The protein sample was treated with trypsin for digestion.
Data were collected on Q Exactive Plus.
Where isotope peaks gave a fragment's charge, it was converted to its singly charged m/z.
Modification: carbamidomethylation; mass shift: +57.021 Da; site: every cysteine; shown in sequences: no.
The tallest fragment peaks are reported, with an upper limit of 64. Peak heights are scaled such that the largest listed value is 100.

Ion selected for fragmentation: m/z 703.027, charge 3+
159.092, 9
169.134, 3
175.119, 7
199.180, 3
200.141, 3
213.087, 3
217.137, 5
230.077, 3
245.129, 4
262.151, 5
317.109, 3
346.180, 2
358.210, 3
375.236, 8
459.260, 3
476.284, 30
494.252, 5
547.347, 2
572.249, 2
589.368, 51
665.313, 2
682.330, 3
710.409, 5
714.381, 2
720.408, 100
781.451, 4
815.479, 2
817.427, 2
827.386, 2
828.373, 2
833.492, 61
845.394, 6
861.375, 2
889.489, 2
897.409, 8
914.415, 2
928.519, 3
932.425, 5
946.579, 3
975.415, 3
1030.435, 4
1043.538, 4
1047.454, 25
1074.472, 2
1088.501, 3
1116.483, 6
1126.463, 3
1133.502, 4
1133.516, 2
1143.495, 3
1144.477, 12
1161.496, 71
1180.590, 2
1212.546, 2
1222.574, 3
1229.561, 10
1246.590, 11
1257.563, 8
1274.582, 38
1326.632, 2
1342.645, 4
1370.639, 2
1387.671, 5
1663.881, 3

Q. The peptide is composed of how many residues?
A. A total of 18 residues.

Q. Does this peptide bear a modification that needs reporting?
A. The answer is no.

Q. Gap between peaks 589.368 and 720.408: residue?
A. Gap of 131.040 observed, consistent with residue mass 131.040 for methionine (M).

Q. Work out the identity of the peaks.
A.
| m/z | ion |
|---|---|
| 175.119 | y1 +R |
| 262.151 | y2 +S |
| 375.236 | y3 +L |
| 476.284 | y4 +T |
| 589.368 | y5 +L |
| 720.408 | y6 +M |
| 833.492 | y7 +L |
| 946.579 | y8 +L |
| 494.252 | b4 |
| 682.330 | b6 +ST |
| 845.394 | b7 +Y |
| 932.425 | b8 +S |
| 1047.454 | b9 +D |
| 1161.496 | b10 +N |
| 1274.582 | b11 +L |
| 1387.671 | b12 +L |
| 358.210 | y3-NH3 |
| 459.260 | y4-NH3 |
| 815.479 | y7-H2O |
| 827.386 | b7-H2O |
| 914.415 | b8-H2O |
| 1143.495 | b10-H2O |
| 1144.477 | b10-NH3 |
| 572.249 | b10-H2O^2 |
| 1257.563 | b11-NH3 |
| 1370.639 | b12-NH3 |
| 1133.502 | a10 |
| 1246.590 | a11 |
| 230.077 | internal DN |
| 317.109 | internal SDN |
| 346.180 | internal MLT |
| 159.092 | imm. W |

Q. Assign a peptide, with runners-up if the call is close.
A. {"WGIHSTYSDNLLMLTLSR": 0.99}